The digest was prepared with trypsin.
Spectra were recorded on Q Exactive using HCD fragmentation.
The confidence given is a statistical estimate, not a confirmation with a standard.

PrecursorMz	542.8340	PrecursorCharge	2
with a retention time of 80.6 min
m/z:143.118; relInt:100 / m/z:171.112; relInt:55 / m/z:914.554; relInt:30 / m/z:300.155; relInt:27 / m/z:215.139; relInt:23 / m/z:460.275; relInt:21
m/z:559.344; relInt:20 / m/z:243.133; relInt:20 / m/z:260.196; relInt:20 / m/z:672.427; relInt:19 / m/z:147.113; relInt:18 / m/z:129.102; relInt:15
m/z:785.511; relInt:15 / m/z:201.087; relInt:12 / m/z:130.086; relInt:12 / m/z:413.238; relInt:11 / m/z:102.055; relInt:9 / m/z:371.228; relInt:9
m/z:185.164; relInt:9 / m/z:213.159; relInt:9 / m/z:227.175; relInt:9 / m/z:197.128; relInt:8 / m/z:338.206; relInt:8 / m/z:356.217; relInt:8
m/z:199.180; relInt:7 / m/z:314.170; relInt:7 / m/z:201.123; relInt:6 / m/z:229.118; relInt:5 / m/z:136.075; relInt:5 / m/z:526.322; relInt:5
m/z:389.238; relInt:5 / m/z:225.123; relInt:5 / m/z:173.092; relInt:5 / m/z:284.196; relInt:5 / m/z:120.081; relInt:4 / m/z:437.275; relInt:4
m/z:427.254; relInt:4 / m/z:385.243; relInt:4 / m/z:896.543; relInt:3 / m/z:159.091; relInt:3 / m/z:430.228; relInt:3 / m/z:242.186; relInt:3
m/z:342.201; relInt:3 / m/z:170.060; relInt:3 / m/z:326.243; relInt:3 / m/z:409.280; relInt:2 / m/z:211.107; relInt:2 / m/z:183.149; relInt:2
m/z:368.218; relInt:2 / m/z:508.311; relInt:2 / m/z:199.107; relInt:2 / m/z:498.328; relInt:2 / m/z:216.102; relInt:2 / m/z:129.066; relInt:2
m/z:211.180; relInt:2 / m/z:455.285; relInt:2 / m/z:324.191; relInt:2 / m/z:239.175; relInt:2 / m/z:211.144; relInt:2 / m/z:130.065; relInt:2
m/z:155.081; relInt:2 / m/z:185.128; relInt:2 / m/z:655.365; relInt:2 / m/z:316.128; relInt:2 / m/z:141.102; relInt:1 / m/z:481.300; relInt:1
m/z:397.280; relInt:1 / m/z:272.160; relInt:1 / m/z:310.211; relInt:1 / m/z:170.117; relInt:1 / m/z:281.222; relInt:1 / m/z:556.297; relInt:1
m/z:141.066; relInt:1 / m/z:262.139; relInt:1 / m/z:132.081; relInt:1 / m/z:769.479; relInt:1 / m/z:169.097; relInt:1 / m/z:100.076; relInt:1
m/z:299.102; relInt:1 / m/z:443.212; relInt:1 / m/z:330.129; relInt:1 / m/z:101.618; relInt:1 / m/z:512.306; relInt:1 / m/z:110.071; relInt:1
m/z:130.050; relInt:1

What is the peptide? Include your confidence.
AVELLVAELK
Assignment confidence: 99%
Could also be: none close

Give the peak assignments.
143.118 is a(2), 171.112 is b(2), 914.554 is y(8), 300.155 is b(3), 215.139 is internal EL-CO, 460.275 is y(4), 559.344 is y(5), 243.133 is internal EL, 260.196 is y(2), 672.427 is y(6), 147.113 is y(1), 129.102 is y(1)-H2O, 785.511 is y(7), 201.087 is internal AE, 130.086 is y(1)-NH3, 413.238 is b(4), 102.055 is imm. E, 371.228 is y(3)-H2O, 185.164 is internal LV-CO, 213.159 is internal LV, 227.175 is internal LL, 338.206 is internal ELL-H2O, 356.217 is internal ELL, 199.180 is internal LL-CO, 314.170 is internal AEL, 201.123 is internal VE-CO, 229.118 is internal VE, 526.322 is b(5), 389.238 is y(3), 225.123 is internal EL-H2O, 173.092 is internal AE-CO, 284.196 is internal LVA, 385.243 is a(4), 896.543 is y(8)-H2O, 242.186 is y(2)-H2O, 342.201 is internal VEL, 326.243 is internal LLV, 211.107 is internal VE-H2O, 508.311 is b(5)-H2O, 498.328 is a(5), 455.285 is internal VELL, 324.191 is internal VEL-H2O, 397.280 is internal LLVA, 272.160 is a(3)

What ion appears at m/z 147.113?
For m/z 147.113, the assignment is y(1): the last residue (K), charge 1+.

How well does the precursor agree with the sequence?
Using the theoretical m/z of 542.8343, one obtains an error of -0.5 ppm.

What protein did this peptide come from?
Heat shock protein 60 (D0VBH6), residues 145 to 154; it is shared, with other genes numbering 1.